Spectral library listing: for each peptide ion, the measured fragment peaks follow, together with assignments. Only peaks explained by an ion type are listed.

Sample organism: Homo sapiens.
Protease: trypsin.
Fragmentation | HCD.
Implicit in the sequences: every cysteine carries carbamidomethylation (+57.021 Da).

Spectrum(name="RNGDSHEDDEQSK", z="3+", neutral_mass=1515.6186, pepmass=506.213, mz_values=[101.071, 102.055, 110.071, 112.086, 129.102, 130.086, 147.112, 197.102, 216.133, 225.098, 234.144, 311.143, 325.140, 334.147, 362.199, 398.669, 426.169, 443.198, 456.179, 473.230, 491.241, 494.205, 500.213, 500.540, 513.695, 528.711, 529.207, 530.231, 537.718, 578.217, 606.268, 633.235, 642.247, 667.278, 676.748, 685.753, 721.297, 832.322, 850.341], intensity_values=[11, 9, 100, 7, 48, 23, 34, 6, 9, 26, 28, 8, 6, 36, 6, 27, 6, 75, 21, 6, 9, 18, 41, 38, 40, 3, 8, 38, 39, 32, 11, 3, 18, 6, 6, 3, 35, 6, 42], assignment=["imm Q", "imm E", "imm H", "imm R-17", "y1-18", "y1-17", "y1", "int. SH-28", "y2-18", "int. SH", "y2", "b3-17", "b6-18^2", "b6^2", "y3", "b7^2", "b4-17", "b4", "b8^2", "y4-18", "y4", "y8^2", "parent-18^3", "parent-17^3", "b9^2", "y9-18^2", "y9-17^2", "b5", "y9^2", "b10^2", "y5", "b11-18^2", "b11^2", "b6", "b12-18^2", "b12^2", "y6", "y7-18", "y7"])
Match confidence: firm, 99%

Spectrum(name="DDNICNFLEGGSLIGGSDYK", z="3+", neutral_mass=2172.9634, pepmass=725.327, mz_values=[102.055, 120.081, 129.103, 130.087, 136.076, 143.118, 147.113, 171.113, 173.129, 200.140, 201.124, 215.139, 228.135, 231.062, 243.135, 275.081, 310.177, 317.109, 345.104, 422.150, 425.204, 430.194, 458.188, 569.258, 626.278, 739.362, 852.447, 862.303, 879.334, 921.467, 1053.525, 1164.548, 1182.562], intensity_values=[17, 70, 71, 9, 39, 8, 17, 11, 14, 9, 12, 8, 11, 11, 11, 5, 28, 9, 32, 12, 8, 12, 11, 14, 100, 60, 11, 15, 16, 63, 24, 9, 18], assignment=["imm E", "imm F", "y1-18", "y1-17", "imm Y", "int. IG-28", "y1", "int. IG", "int. SL-28", "int. NI-28", "int. SL", "int. LE-28", "int. NI", "b2", "int. LE", "int. CN", "y2", "a3", "b3", "int. CNF", "y3", "a4", "b4", "y5", "y6", "y7", "y8", "b7-17", "b7", "y9-18", "y11", "y12-18", "y12"])
Match confidence: firm, 99%

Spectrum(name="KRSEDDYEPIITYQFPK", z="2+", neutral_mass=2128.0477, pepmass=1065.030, mz_values=[120.081, 129.102, 136.076, 147.113, 183.149, 211.145, 226.154, 244.165, 292.130, 391.234, 501.283, 519.293, 560.752, 616.306, 617.297, 673.841, 682.360, 724.357, 724.858, 731.334, 783.399, 796.883, 869.923, 894.396, 896.498, 943.456, 943.956, 1023.441, 1056.518, 1106.623, 1233.569, 1318.667, 1346.647, 1398.731, 1447.702, 1610.764, 1611.787, 1738.837, 1739.816, 1857.894, 1858.901, 1885.910], intensity_values=[3, 8, 5, 7, 3, 8, 17, 100, 6, 46, 6, 6, 5, 37, 8, 6, 14, 7, 7, 56, 22, 7, 28, 9, 5, 15, 33, 36, 24, 26, 17, 8, 28, 23, 9, 8, 8, 25, 15, 9, 15, 30], assignment=["imm F", "y1-18", "imm Y", "y1", "int. PI-28", "int. PI", "y2-18", "y2", "int. YQ", "y3", "b4", "y4", "b9^2", "b5", "b10^2", "b11^2", "y5", "b12^2", "b12^2 iso1", "b6", "y6", "b13-18^2", "b14^2", "b7", "y7", "b15^2", "b15^2 iso1", "b8", "parent-17^2", "y9", "b10", "a11", "b11", "y11", "b12", "b13", "y13-17", "b14", "y14-18", "a15", "a15 iso1", "b15"])
Match confidence: firm, 99%

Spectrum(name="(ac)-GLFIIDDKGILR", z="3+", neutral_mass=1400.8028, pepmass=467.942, mz_values=[120.081, 175.119, 185.128, 195.113, 199.180, 213.123, 227.175, 233.165, 244.129, 261.159, 288.202, 293.705, 351.218, 360.191, 408.733, 458.308, 465.275, 521.817, 586.403, 595.350, 701.428, 816.457, 929.542], intensity_values=[52, 10, 100, 3, 12, 20, 5, 54, 4, 24, 5, 3, 14, 7, 14, 25, 42, 26, 17, 26, 15, 36, 36], assignment=["imm F", "y1", "a2", "b2-18", "int. II-28", "b2", "int. II", "int. LF-28", "int. DK", "int. LF", "y2", "y5^2", "y6^2", "b3", "y7^2", "y4", "y8^2", "y9^2", "y5", "y10^2", "y6", "y7", "y8"])
Match confidence: firm, 99%